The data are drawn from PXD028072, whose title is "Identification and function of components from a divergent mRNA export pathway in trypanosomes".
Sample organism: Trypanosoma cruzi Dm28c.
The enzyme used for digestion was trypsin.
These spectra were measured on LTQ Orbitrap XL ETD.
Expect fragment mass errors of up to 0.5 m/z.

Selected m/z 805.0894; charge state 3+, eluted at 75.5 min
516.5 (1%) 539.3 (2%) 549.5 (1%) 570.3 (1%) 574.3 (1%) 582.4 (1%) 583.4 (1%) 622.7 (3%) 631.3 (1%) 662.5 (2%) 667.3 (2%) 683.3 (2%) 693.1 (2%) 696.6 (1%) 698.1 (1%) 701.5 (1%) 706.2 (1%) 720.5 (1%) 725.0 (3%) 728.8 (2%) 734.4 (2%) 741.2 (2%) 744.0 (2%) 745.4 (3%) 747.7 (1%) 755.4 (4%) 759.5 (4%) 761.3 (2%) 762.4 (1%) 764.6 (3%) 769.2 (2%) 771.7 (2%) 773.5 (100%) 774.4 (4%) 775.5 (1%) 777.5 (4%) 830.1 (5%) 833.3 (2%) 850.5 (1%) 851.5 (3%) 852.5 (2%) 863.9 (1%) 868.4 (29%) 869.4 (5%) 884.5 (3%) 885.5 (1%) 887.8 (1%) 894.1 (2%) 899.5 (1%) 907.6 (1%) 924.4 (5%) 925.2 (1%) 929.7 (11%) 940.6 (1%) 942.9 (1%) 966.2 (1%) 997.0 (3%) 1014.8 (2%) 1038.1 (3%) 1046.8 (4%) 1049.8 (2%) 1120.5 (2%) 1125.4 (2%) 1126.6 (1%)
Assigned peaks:
mz,ion
777.5,y6
725.0,y12(2+)
773.5,y13(2+)
830.1,y14(2+)
929.7,y16(2+)
755.4,b8
868.4,b9
745.4,b15(2+)
997.0,b19(2+)
1046.8,b20(2+)
759.5,y6-H2O
851.5,b9-NH3
852.5,b9-NH3 13C
869.4,b9 13C
Best hit: GQEAGLAQIPPADQLFDQIVFR
ID confidence: 0.99
PTMs: none
Calculated monoisotopic mass: 2412.2438 Da
Precursor mass error: +1.1 ppm
Cleavages seen: 8 of 21
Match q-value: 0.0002